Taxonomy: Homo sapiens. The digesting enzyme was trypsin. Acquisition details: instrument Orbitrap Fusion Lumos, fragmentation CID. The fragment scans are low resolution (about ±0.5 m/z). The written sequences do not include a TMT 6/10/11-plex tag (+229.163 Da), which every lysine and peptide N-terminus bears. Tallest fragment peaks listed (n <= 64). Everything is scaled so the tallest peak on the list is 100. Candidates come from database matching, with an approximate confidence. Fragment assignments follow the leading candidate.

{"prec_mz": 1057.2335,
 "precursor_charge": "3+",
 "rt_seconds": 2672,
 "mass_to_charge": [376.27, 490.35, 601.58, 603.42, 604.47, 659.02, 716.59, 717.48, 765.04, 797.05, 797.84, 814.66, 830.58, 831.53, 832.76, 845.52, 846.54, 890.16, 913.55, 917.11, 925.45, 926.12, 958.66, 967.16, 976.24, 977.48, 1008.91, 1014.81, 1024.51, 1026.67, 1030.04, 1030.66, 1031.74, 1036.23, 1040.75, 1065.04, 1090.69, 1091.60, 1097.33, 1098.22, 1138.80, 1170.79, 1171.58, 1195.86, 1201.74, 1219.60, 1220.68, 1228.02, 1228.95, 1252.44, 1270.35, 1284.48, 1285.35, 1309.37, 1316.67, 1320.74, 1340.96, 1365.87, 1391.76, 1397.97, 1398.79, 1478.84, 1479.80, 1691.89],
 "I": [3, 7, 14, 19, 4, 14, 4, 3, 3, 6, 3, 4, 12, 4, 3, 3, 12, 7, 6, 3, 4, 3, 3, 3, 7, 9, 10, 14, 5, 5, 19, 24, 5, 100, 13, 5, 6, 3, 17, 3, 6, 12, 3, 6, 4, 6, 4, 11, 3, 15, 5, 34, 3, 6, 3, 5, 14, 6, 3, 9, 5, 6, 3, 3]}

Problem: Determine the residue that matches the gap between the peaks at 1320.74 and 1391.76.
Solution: The two peaks differ by 71.02; this matches alanine (A), residue mass 71.04.

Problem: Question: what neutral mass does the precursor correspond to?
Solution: Multiplying (m/z − 1.00728) by 3 gives a neutral mass of 3168.679 Da.

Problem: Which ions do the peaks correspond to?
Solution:
mz,ion
376.27,y1
490.35,y2
601.58,b9 2+
603.42,y3
604.47,y3 13C
659.02,b10 2+
716.59,y4
797.05,b12 2+
830.58,y5
831.53,y5 13C
845.52,b5
846.54,b13 2+
890.16,b14 2+
925.45,b15 2+
958.66,b6
977.48,y6
1040.75,b17 2+
1090.69,y7
1091.60,y7 13C
1097.33,b18 2+
1170.79,b19 2+
1219.60,y8
1220.68,y8 13C
1228.02,b20 2+
1284.48,b21 2+
1316.67,b10
1320.74,y9
1340.96,b22 2+
1391.76,y10
1397.97,b23 2+
1478.84,y11
1479.80,y11 13C
1691.89,b13

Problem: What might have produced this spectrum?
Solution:
1. RLFAQLAGDDM(+15.99)EVSATELM(+15.99)NILNK (confidence 99%)

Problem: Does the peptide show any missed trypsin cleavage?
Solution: The chain stayed uncut after R1, which makes 1.

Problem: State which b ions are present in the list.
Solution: b5, b6, b9, b10, b12, b13, b14, b15, b17, b18, b19, b20, b21, b22 and b23.

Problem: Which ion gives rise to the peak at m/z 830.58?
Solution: That peak, m/z 830.58, is y5: the last 5 residues (NILNK), charge 1+.

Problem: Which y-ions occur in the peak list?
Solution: y1, y2, y3, y4, y5, y6, y7, y8, y9, y10 and y11.